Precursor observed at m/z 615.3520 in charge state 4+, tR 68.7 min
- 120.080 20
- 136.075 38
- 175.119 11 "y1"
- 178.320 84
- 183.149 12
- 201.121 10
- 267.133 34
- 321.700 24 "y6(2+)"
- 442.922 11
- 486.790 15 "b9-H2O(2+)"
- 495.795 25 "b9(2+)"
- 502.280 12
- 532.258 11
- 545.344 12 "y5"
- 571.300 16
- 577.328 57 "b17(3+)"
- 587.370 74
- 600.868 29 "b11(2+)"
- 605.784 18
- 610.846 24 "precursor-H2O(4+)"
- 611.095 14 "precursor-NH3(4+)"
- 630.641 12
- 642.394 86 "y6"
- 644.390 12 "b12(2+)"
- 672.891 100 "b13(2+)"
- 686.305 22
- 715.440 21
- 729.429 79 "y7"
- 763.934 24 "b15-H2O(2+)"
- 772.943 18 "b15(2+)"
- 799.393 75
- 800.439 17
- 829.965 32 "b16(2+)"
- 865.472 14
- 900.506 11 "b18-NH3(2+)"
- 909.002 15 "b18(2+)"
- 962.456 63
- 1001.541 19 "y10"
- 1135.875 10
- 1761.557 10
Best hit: RRPPPSVLSPLSGLSNASPAVSLR, 0.90
Modified residues: none
Molecular formula: C107H184N34O32
Calculated monoisotopic mass: 2457.3816 Da
Intensity explained: 51%
From protein: Conserved oligomeric Golgi complex subunit 1 (FGENESH: predicted gene_7.288, A0A0K3CHF3)
Observed mass: 2457.379 Da
Stretches of unproven order: R1-S9, P10-L11, A20-L23

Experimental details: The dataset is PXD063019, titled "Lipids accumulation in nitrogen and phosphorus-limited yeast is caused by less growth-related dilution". The study's record names Yarrowia lipolytica and Rhodotorula toruloides. Conditions of this sample: strain: IFO0880; material: cells; method: label-free data-dependent acquisition, Orbitrap Fusion Lumos. Enzyme: trypsin. Note that fragmentation was by HCD.